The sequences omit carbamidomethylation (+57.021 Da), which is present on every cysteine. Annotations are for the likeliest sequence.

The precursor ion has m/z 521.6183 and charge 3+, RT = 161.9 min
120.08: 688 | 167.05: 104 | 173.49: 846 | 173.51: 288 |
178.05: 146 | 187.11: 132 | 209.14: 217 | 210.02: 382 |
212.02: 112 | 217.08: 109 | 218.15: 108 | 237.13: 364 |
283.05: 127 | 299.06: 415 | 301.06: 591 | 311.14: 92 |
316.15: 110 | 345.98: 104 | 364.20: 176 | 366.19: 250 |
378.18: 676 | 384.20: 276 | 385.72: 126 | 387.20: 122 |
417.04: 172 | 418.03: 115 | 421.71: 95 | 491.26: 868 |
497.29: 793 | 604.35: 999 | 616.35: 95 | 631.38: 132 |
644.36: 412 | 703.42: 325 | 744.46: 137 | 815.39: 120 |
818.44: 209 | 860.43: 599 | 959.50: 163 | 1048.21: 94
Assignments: 218.15 = y(2) | 378.18 = y(3) | 491.26 = y(4) | 604.35 = y(5) | 703.42 = y(6) | 818.44 = y(7) | 237.13 = b(2) | 384.20 = b(3) | 497.29 = b(4) | 644.36 = b(5) | 860.43 = b(7) | 959.50 = b(8) | 366.19 = b(3)-H2O | 364.20 = b(6)-H2O++ | 421.71 = b(7)-H2O++ | 209.14 = a(2) | 217.08 = TD internal | 316.15 = TDV internal | 120.08 = immonium F
Suggested sequence: HVFLFTDVLLCAK [0.99]
Modifications: only the fixed ones
Chemical formula: C74H115N17O18S
Monoisotopic mass: 1561.8327 Da
Mass error: +0.3 ppm
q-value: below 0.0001
Species: Mus musculus

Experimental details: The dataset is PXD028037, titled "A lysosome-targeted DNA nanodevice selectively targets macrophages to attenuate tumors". Material from Mus musculus was analysed. The peptides result from digestion with trypsin. The peptide ions were fragmented by HCD; the mass spectrometer was Orbitrap Fusion Lumos.